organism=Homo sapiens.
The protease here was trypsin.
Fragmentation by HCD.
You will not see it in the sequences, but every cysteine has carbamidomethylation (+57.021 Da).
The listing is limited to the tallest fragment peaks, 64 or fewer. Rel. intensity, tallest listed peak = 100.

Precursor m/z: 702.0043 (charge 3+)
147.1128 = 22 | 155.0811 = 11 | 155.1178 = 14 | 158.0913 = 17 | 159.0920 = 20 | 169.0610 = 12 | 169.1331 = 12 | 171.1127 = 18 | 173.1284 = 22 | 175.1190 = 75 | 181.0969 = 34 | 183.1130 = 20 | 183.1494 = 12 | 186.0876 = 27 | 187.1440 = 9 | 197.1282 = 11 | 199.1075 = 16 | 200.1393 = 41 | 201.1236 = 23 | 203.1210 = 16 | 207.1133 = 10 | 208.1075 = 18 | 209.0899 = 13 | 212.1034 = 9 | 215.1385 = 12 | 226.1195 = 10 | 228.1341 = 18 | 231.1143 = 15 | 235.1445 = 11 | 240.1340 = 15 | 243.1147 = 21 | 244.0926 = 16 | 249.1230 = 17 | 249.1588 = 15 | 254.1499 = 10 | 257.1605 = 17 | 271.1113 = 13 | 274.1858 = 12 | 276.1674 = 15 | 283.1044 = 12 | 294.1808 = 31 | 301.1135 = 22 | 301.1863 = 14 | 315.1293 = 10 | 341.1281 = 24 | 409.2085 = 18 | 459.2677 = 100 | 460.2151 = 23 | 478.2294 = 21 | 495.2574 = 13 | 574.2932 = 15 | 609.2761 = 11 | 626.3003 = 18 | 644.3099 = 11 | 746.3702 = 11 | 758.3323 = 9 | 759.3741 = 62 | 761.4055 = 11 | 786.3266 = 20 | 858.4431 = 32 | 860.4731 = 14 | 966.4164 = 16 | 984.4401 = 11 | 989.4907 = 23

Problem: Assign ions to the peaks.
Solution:
- y1-NH3, 158.0913
- y1, 175.1190
- b2-H2O, 208.1075
- b2-NH3, 209.0899
- b2, 226.1195
- y2-NH3, 257.1605
- y2, 274.1858
- internal GQD, 301.1135
- b4-NH3, 409.2085
- y4, 459.2677
- b5-H2O, 495.2574
- y5, 574.2932
- b6-H2O, 626.3003
- b6, 644.3099
- y7, 759.3741
- b7-H2O, 786.3266
- y8, 858.4431
- b9-H2O, 984.4401
- y9, 989.4907

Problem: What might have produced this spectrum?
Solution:
  QPLSSMCPTIMVGQDGQVR, 0.99

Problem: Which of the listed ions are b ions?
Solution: b2 and b6.

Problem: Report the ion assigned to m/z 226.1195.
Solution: At m/z 226.1195: b2, corresponding to the first 2 residues (QP), charge 1+.